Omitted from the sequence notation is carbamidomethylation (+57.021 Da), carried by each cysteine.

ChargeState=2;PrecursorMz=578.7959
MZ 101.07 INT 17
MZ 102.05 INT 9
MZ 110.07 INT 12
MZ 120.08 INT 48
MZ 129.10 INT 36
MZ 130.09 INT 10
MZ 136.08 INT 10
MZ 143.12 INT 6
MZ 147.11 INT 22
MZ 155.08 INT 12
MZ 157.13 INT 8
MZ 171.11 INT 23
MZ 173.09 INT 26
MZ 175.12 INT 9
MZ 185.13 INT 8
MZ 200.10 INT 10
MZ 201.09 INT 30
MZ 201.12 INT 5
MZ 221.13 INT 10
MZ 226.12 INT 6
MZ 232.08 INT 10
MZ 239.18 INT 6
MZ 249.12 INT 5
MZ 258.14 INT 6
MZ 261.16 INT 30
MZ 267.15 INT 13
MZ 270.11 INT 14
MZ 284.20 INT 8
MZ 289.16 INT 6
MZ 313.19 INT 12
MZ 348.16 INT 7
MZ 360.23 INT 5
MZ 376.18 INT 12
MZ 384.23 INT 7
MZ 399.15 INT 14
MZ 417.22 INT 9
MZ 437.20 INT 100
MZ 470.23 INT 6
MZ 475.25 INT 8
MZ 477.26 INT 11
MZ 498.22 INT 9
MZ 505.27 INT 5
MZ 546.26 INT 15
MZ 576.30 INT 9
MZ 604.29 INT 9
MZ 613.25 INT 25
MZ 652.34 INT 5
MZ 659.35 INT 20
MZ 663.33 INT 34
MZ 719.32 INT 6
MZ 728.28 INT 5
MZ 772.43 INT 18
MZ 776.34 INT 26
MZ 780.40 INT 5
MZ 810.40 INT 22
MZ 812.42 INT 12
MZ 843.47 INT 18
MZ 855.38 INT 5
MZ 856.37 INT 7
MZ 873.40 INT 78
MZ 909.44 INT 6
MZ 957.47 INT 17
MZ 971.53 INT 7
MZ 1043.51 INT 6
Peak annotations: 147.11 y1 | 261.16 y2 | 376.18 y3 | 475.25 y4 | 604.29 y5 | 719.32 y6 | 776.34 y7 | 873.40 y8 | 437.20 y8++ | 1043.51 y10 | 171.11 b2 | 284.20 b3 | 129.10 y1-H2O | 130.09 y1-NH3 | 855.38 y8-H2O | 856.37 y8-NH3 | 143.12 a2 | 270.11 PGD internal | 399.15 PGDE internal | 498.22 PGDEV internal | 613.25 PGDEVD internal | 102.05 immonium E
Assignment: LGLPGDEVDNK - 0.99
Precursor error: +0.1 ppm; Share of listed intensity explained: 48%; Protein: DNA-dependent protein kinase catalytic subunit (PRKDC, P78527); Residues: 2705-2715; Organism: Homo sapiens; Residues the ladder does not order: none

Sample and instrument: The study's record names Homo sapiens and Mus musculus. Conditions of this sample: material: pancreatic islets. The proteins underwent trypsin digestion. Tandem mass spectra were obtained on Q Exactive by means of HCD fragmentation.